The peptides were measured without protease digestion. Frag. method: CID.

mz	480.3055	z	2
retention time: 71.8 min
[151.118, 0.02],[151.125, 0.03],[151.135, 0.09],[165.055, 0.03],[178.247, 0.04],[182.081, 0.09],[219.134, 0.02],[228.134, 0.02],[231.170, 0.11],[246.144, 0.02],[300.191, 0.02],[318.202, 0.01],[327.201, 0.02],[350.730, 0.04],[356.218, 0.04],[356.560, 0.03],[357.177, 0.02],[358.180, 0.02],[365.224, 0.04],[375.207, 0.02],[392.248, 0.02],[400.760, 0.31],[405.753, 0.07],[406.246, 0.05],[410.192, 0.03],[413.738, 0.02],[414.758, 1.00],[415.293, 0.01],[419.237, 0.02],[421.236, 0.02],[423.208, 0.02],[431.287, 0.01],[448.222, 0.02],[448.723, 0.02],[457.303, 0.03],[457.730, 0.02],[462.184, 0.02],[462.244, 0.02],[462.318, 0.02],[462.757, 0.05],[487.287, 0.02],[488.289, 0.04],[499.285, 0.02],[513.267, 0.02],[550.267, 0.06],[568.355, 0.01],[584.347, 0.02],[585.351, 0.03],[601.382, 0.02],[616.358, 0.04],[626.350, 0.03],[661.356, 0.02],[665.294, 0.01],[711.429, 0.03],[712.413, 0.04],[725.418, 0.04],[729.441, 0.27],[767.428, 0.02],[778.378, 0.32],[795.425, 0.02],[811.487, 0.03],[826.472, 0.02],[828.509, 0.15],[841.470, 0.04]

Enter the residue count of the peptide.
Its length is 8 residues.

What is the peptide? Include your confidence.
1. QRLFALVL, 95%

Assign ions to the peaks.
m/z 414.76: b7++
m/z 729.44: b6
m/z 828.51: b7
m/z 231.17: y2
m/z 405.75: b7-H2O++
m/z 406.25: b7-NH3++
m/z 365.22: b6++
m/z 712.41: b6-NH3
m/z 616.36: b5
m/z 356.22: b6-H2O++
m/z 811.49: b7-NH3
m/z 711.43: b6-H2O
m/z 415.29: y4

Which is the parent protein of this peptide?
Probable ATP-dependent RNA helicase DDX47 (DDX47, Q9H0S4), residues 91 to 98; the same sequence is also encoded elsewhere (other genes: 2).

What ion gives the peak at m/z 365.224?
m/z 365.224: b6++, the first 6 residues (QRLFAL), charge 2+.